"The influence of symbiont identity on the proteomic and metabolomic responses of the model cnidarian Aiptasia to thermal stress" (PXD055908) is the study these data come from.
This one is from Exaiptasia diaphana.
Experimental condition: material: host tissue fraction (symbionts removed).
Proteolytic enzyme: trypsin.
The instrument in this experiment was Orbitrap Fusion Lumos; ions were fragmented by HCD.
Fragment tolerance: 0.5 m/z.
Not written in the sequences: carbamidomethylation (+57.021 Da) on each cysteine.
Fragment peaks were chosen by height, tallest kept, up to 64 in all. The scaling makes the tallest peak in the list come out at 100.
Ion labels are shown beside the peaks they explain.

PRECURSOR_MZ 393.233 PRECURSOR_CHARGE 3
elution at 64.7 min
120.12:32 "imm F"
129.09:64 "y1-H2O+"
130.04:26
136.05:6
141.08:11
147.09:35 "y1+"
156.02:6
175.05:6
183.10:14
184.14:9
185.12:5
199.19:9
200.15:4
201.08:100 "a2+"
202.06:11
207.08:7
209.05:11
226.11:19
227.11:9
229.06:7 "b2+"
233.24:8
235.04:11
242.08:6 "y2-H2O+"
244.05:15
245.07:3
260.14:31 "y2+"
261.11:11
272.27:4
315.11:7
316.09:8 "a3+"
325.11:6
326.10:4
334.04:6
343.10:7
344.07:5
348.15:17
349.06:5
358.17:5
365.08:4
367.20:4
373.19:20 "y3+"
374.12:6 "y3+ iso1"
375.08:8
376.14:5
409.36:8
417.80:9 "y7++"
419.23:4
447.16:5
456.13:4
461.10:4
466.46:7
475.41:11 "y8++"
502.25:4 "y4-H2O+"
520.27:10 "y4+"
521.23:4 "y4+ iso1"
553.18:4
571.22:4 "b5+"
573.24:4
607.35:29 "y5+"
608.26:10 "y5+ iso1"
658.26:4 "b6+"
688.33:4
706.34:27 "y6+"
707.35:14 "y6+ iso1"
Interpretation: DLDKVSFLLK
Conf.: almost certain
PTMs: none; Elemental formula: C55H92N12O16; Monoisotopic mass: 1176.6754 Da; Intensity explained: 57%; Bond coverage: 8 of 9; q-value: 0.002; Order taken from the database: D1-L2